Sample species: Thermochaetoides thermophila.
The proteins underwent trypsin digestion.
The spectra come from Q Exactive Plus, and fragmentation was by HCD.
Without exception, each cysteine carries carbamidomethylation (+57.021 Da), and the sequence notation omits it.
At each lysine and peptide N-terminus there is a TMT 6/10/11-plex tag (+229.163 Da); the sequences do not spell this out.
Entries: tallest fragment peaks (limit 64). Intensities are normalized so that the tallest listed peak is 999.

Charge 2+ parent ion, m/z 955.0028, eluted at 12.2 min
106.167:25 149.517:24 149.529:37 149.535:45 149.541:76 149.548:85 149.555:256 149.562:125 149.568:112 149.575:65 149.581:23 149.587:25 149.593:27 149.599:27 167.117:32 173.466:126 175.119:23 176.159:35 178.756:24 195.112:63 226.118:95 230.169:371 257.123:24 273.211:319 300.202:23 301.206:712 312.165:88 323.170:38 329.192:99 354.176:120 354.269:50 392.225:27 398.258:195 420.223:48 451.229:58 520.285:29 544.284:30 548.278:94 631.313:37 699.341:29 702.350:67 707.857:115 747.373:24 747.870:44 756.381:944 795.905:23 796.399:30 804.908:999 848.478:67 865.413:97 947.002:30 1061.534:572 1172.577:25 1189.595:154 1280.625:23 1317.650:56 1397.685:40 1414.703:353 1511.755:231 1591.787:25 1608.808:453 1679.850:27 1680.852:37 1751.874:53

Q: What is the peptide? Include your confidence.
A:
1. APPPQQPVYASSQPGR [90%]

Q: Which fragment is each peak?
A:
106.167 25 ?
149.517 24 ?
149.529 37 ?
149.535 45 ?
149.541 76 ?
149.548 85 ?
149.555 256 ?
149.562 125 ?
149.568 112 ?
149.575 65 ?
149.581 23 ?
149.587 25 ?
149.593 27 ?
149.599 27 ?
167.117 32 int. PP-CO
173.466 126 ?
175.119 23 y1
176.159 35 ?
178.756 24 ?
195.112 63 int. PP
226.118 95 int. PQ
230.169 371 tag ion
257.123 24 int. QQ
273.211 319 a1
300.202 23 ?
301.206 712 b1
312.165 88 y3-NH3
323.170 38 int. PPQ
329.192 99 y3
354.176 120 int. PQQ
354.269 50 ?
392.225 27 ?
398.258 195 b2
420.223 48 int. PPPQ
451.229 58 int. PPQQ
520.285 29 ?
544.284 30 y5
548.278 94 int. PPPQQ
631.313 37 y6
699.341 29 y13-NH3²⁺
702.350 67 y7
707.857 115 y13²⁺
747.373 24 y14-H2O²⁺
747.870 44 y14-NH3²⁺
756.381 944 y14²⁺
795.905 23 y15-H2O²⁺
796.399 30 y15-NH3²⁺
804.908 999 y15²⁺
848.478 67 b6
865.413 97 y8
947.002 30 ?
1061.534 572 y10
1172.577 25 ?
1189.595 154 y11
1280.625 23 ?
1317.650 56 y12
1397.685 40 y13-NH3
1414.703 353 y13
1511.755 231 y14
1591.787 25 y15-NH3
1608.808 453 y15
1679.850 27 ?
1680.852 37 ?
1751.874 53 ?

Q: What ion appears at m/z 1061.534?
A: mz=1061.534; ion=y10; description=the last 10 residues (PVYASSQPGR), charge 1+

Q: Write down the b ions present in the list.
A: b1, b2 and b6.

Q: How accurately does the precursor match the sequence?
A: Compared with the calculated m/z (955.0101), the error amounts to -7.6 ppm.